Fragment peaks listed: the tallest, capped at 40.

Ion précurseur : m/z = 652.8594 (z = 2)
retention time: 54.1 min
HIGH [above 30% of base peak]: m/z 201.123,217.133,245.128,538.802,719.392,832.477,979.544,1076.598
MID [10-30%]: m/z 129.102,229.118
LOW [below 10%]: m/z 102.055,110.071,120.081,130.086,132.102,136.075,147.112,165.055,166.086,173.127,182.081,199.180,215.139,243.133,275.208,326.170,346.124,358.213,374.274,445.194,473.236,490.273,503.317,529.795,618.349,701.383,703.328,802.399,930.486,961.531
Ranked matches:
1. DLPFITDEVKK, probability 99%
Modified residues: none
Bond coverage: 9 of 10
Organism: Homo sapiens
Order not fixed by the main ion series: D1-L2
Peak assignments:
538.802,y9++
201.123,a2+
832.477,y7+
1076.598,y9+
979.544,y8+
245.128,internal PF
719.392,y6+
217.133,internal PF-CO
129.102,y1-H2O+
229.118,b2+
275.208,y2+
358.213,internal LPF
120.081,immonium F
802.399,b7+
703.328,internal PFITDE
147.112,y1+
503.317,y4+
445.194,internal TDEV
326.170,b3+
374.274,y3+
346.124,internal TDE
618.349,y5+
490.273,y8++
529.795,y9-H2O++
701.383,y6-H2O+
130.086,y1-NH3+
102.055,immonium E
473.236,b4+
961.531,y8-H2O+
215.139,internal IT

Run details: The sample was taken from Homo sapiens. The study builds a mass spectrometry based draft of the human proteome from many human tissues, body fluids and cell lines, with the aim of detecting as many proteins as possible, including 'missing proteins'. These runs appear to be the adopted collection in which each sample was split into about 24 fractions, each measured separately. Spectra were acquired by HCD fragmentation.